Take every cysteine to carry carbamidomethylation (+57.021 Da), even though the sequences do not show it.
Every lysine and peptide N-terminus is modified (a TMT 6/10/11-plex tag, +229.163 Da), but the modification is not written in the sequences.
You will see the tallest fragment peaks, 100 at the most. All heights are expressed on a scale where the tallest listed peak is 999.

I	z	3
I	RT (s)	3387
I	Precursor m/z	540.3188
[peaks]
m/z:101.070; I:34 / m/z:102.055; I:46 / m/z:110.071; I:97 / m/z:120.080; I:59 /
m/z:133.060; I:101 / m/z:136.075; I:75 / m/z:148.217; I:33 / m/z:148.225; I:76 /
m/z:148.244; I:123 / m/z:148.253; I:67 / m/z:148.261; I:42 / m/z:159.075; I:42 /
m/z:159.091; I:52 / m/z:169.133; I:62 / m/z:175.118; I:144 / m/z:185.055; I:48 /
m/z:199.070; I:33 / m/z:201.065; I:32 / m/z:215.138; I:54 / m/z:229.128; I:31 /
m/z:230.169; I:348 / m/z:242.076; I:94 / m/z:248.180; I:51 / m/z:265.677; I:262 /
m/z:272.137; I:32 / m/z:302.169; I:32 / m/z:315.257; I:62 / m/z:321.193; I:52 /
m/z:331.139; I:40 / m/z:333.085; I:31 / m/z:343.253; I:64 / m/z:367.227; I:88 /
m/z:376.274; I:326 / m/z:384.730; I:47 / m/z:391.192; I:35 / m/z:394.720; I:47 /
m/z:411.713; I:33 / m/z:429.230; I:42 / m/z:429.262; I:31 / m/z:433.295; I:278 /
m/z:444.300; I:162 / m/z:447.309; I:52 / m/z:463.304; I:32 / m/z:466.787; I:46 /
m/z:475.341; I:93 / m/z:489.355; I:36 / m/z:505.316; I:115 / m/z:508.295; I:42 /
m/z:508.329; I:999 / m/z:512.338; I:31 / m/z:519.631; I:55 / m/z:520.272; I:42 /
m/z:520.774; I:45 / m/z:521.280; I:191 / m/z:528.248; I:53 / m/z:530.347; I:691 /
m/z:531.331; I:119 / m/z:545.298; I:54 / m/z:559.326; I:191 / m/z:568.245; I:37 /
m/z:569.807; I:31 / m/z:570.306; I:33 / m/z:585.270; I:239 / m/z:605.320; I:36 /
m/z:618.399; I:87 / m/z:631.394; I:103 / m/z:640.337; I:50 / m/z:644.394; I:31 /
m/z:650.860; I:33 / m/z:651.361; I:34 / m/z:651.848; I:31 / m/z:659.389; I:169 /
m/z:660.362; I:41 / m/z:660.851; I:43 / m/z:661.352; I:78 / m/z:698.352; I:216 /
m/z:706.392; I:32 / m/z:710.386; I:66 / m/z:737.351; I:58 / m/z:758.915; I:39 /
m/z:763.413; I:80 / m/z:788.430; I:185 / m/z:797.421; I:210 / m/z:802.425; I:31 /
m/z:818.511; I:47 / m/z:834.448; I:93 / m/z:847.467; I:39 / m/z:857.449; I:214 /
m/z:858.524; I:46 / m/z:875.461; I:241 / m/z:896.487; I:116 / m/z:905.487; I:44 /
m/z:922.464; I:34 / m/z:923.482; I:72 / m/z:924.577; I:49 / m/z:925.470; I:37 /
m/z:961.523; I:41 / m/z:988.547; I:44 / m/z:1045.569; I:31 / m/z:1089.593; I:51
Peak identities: y_3+ at 530.347 | whole tag at 230.169 | y_1+ at 376.274 | y_2+ at 433.295 | y_3++ at 265.677 | b_6+ at 875.461 | b_6-H2O+ at 857.449 | b_5+ at 788.430 | b_4+ at 659.389 | b_2+ at 444.300 | b_3+ at 531.331 | y_4+ at 631.394 | b_8+ at 1089.593 | immonium E at 102.055 | b_7+ at 988.547 | a_6+ at 847.467 | immonium Q at 101.070 | internal-SLT at 302.169 | y_3-H2O+ at 512.338
Suggested sequence: TISQESLTPGK
Reliability: very high
Alternative assignments: -
Error: +0.1 ppm; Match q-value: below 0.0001; Protein's organism: Felis catus; Neutral mass: 1617.935 Da

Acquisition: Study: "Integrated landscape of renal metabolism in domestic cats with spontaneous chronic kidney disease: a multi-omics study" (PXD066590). The sample derives from Felis catus. Sample conditions: material: kidney cortex. Cleaved with trypsin. Spectra were acquired on Orbitrap Fusion Lumos.